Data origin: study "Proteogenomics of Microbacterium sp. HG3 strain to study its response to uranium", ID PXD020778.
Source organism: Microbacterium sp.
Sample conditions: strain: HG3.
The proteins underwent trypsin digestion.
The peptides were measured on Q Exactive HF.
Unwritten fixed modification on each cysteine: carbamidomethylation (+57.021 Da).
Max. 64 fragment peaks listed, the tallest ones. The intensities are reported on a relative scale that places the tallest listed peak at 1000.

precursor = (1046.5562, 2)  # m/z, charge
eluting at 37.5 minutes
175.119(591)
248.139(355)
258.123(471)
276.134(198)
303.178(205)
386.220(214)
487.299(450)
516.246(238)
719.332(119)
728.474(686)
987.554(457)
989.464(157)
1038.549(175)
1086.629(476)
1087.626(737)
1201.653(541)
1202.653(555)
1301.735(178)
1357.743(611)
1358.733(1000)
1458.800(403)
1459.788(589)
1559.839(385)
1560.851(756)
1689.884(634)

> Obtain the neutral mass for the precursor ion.
2091.098 Da, where the mass equals 2 times (m/z − 1.00728).

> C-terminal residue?
Residue: arginine (R).

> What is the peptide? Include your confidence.
QFKETTGVDVSGDKIALQR - very high, 99%

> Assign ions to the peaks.
728.474,y6
1357.743,y13
175.119,y1
1202.653,y11 iso1
1201.653,y11
1086.629,y10
258.123,b2-H2O
987.554,y9
487.299,y4
1458.800,y14
1559.839,y15
248.139,a2
516.246,b4-NH3
386.220,b3-H2O
303.178,y2
276.134,b2
989.464,b9-NH3